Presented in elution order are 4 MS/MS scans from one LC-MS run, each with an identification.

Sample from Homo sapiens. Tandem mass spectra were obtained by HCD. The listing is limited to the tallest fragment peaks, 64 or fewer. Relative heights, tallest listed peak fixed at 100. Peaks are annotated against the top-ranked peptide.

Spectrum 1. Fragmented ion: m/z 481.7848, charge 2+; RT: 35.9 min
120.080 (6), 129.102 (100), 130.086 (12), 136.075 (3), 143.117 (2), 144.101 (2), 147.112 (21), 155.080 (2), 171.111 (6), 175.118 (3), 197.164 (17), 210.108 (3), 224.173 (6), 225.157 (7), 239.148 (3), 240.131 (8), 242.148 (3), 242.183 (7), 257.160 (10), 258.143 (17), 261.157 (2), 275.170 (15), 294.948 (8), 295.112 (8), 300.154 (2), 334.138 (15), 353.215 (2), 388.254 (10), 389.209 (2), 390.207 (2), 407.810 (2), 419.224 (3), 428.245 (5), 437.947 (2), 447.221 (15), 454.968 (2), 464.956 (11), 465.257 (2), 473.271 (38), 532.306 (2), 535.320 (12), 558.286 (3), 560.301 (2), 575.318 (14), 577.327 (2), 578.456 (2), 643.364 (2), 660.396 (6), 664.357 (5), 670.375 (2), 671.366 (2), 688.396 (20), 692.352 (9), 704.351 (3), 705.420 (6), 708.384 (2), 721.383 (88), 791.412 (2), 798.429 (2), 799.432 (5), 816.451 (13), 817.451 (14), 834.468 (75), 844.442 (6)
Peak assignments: 147.112 (y1), 275.170 (y2), 388.254 (y3), 535.320 (y4), 664.357 (y5), 721.383 (y6), 834.468 (y7), 242.183 (b2), 428.245 (b4), 575.318 (b5), 688.396 (b6), 816.451 (b7), 129.102 (y1-H2O), 130.086 (y1-NH3), 257.160 (y2-H2O), 258.143 (y2-NH3), 704.351 (y6-NH3), 817.451 (y7-NH3), 224.173 (b2-H2O), 225.157 (b2-NH3), 558.286 (b5-NH3), 671.366 (b6-NH3), 799.432 (b7-NH3), 473.271 (parent-NH3(2+)), 143.117 (internal-LG-CO), 171.111 (internal-LG), 242.148 (internal-LQ), 261.157 (internal-FL), 300.154 (internal-LGE), 334.138 (internal-GEF), 447.221 (internal-LGEF), 120.080 (imm F)
Best candidate: KLGEFLQK, probability 0.99
Calculated monoisotopic mass: 961.5597 Da
Intensity explained: 81%
Bonds covered: 7 of 7
Stretches of unproven order: none

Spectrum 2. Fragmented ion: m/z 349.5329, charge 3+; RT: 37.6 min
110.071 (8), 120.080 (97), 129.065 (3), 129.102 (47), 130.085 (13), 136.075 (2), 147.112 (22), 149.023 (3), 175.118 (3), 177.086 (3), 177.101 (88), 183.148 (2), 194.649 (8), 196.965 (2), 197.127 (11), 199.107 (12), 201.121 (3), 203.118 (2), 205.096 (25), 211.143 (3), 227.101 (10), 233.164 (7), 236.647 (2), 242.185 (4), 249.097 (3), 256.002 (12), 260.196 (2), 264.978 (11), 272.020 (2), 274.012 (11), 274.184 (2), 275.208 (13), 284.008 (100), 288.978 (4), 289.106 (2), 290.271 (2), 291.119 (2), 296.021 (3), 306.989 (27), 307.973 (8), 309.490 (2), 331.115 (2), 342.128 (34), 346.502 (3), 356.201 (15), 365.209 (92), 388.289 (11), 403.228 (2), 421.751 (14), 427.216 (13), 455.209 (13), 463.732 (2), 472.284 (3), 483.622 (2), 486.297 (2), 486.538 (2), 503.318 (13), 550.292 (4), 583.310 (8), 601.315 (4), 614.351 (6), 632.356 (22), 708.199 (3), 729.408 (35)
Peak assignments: 147.112 (y1), 275.208 (y2), 388.289 (y3), 194.649 (y3(2+)), 503.318 (y4), 632.356 (y5), 729.408 (y6), 365.209 (y6(2+)), 421.751 (y7(2+)), 205.096 (b2), 129.102 (y1-H2O), 130.085 (y1-NH3), 486.297 (y4-NH3), 614.351 (y5-H2O), 356.201 (y6-H2O(2+)), 177.101 (a2), 183.148 (internal-LP-CO), 199.107 (internal-PE-CO), 211.143 (internal-LP), 227.101 (internal-PE), 242.185 (internal-IK), 342.128 (internal-PED), 455.209 (internal-LPED), 583.310 (internal-PEDIK), 120.080 (imm F)
Best candidate: GFLPEDIKK, probability 0.99
Calculated monoisotopic mass: 1045.5808 Da
Intensity explained: 68%
Bonds covered: 7 of 8
Stretches of unproven order: G1-F2

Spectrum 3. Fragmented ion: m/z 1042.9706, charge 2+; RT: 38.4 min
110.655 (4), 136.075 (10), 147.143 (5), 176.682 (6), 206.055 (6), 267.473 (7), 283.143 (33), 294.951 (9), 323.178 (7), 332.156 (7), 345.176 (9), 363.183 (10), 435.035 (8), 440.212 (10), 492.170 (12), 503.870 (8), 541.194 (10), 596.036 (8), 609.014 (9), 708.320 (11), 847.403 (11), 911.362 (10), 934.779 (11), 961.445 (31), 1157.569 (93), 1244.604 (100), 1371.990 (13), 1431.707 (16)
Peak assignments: 363.183 (y3), 847.403 (y7), 961.445 (y8), 1157.569 (y10), 1244.604 (y11), 541.194 (b4), 345.176 (y3-H2O), 283.143 (a2), 440.212 (internal-PVNE), 492.170 (internal-FDDN), 136.075 (imm Y)
Best candidate: YFDDNSVSPVNENQIESK, probability 0.90
Calculated monoisotopic mass: 2083.9334 Da
Intensity explained: 69%
Bonds covered: 6 of 17
Stretches of unproven order: Y1-D4, N5-V7, P9-V10, E12-I15, E16-K18

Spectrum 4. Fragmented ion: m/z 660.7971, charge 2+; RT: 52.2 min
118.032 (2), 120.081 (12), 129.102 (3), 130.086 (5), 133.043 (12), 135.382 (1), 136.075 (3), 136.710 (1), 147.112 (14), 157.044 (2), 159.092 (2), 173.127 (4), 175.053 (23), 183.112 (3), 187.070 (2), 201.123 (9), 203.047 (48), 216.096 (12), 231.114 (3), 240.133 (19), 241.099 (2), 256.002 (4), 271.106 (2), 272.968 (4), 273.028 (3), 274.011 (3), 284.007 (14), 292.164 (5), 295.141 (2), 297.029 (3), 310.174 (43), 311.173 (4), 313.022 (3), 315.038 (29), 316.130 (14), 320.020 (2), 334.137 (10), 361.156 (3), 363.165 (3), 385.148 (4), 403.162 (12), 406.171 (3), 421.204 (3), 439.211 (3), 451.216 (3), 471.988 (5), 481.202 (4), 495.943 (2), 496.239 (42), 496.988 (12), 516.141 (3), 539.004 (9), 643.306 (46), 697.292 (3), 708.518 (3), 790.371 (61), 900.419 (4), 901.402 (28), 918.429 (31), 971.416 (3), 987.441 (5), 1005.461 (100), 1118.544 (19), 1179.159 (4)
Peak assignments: 147.112 (y1), 310.174 (y2), 496.239 (y4), 643.306 (y5), 790.371 (y6), 918.429 (y7), 1005.461 (y8), 1118.544 (y9), 203.047 (b1), 316.130 (b2), 403.162 (b3), 129.102 (y1-H2O), 130.086 (y1-NH3), 292.164 (y2-H2O), 421.204 (y3-H2O), 900.419 (y7-H2O), 901.402 (y7-NH3), 385.148 (b3-H2O), 175.053 (a1), 173.127 (internal-LS-CO), 183.112 (internal-LS-H2O), 187.070 (internal-GE), 201.123 (internal-LS), 216.096 (internal-SQ), 295.141 (internal-FF), 334.137 (internal-FGE), 363.165 (internal-SQF), 481.202 (internal-FFGE), 120.081 (imm F), 133.043 (imm C(cam)), 136.075 (imm Y)
Best candidate: (ac)-C(cam)LSQFFGEYK, probability 0.99
Calculated monoisotopic mass: 1319.5856 Da
Intensity explained: 78%
Bonds covered: 8 of 9
Stretches of unproven order: G7-E8